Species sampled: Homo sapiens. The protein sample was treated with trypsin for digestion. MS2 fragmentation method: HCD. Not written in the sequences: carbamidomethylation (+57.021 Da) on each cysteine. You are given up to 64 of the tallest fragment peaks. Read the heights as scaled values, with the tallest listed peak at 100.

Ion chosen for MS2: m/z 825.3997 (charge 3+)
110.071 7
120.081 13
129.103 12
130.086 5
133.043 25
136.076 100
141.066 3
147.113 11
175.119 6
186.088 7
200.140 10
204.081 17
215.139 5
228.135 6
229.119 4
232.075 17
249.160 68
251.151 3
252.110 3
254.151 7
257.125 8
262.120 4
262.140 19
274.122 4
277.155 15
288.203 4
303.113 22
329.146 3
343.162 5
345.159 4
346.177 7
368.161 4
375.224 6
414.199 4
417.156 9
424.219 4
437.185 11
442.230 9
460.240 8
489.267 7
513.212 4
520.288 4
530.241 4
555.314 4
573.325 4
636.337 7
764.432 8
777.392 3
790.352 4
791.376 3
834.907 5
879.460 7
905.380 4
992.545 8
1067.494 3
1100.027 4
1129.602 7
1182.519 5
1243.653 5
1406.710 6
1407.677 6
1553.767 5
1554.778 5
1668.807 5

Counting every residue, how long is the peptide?
Length: 20 residues.

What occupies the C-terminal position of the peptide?
K, lysine.

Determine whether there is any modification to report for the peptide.
Nope.

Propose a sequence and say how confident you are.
{"YLCAANIDFYNHLDKFNIDK": 0.99}

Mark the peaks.
immonium H at 110.071, immonium F at 120.081, y1-H2O at 129.103, y1-NH3 at 130.086, immonium C(cam) at 133.043, immonium Y at 136.076, y1 at 147.113, internal AN at 186.088, internal NI-CO at 200.140, internal CA-CO at 204.081, internal NI at 228.135, internal ID at 229.119, internal CA at 232.075, a2 at 249.160, internal HL at 251.151, internal NH at 252.110, internal AAN at 257.125, internal FN at 262.120, y2 at 262.140, internal LC at 274.122, b2 at 277.155, internal CAA at 303.113, internal NID at 343.162, internal LCA at 345.159, y3 at 375.224, internal ANID at 414.199, internal CAAN at 417.156, b3 at 437.185, y4 at 489.267, y5 at 636.337, y6 at 764.432, y12++ at 777.392, y13++ at 834.907, y7 at 879.460, y8 at 992.545, y9 at 1129.602, y10 at 1243.653, y11 at 1406.710, y12 at 1553.767, y12 M+1 at 1554.778, y13 at 1668.807

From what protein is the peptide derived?
Glycogen [starch] synthase, liver (GYS2, P54840), residues 212 to 231.

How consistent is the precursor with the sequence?
Referenced to the computed m/z of 825.3985, the error is +1.5 ppm.

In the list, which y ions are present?
y1, y2, y3, y4, y5, y6, y7, y8, y9, y10, y11, y12 and y13.

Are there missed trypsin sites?
No cut occurred after K15, so the count is 1.